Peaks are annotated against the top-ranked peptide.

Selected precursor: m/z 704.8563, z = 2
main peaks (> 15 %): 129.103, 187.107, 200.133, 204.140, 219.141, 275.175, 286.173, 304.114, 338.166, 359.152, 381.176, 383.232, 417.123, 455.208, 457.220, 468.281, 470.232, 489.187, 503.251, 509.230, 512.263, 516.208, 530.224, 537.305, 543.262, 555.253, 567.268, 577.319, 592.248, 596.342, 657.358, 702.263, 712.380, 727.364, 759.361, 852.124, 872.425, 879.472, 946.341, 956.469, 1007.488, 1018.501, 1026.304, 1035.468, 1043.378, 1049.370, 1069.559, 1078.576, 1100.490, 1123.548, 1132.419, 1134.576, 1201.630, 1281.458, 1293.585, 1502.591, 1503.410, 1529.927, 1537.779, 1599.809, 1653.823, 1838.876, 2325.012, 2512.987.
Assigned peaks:
mz,ion
187.11,y2-NH3+
204.14,y2+
275.18,y3+
509.23,b9-H2O++
530.22,b5+
537.31,y5+
872.43,b8+
879.47,y8+
1007.49,a9+
1035.47,b9+
1123.55,y10+
1134.58,b10+
Peptide matches:
1) GDLDEVKDYVAKG	99%
Mods: none
Molecular formula: C61H97N15O23
Precursor mass error: +7.0 ppm
Matched intensity: 19%
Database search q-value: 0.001
Source protein: Myotrophin (MTPN, P58546)
Location: 13-25
Precursor neutral mass: 1407.698 Da

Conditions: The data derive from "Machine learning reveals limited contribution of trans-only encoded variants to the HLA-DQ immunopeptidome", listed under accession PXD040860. Derived from Homo sapiens. The workflow contained no protease digestion step. Source instrument: TripleTOF 5600.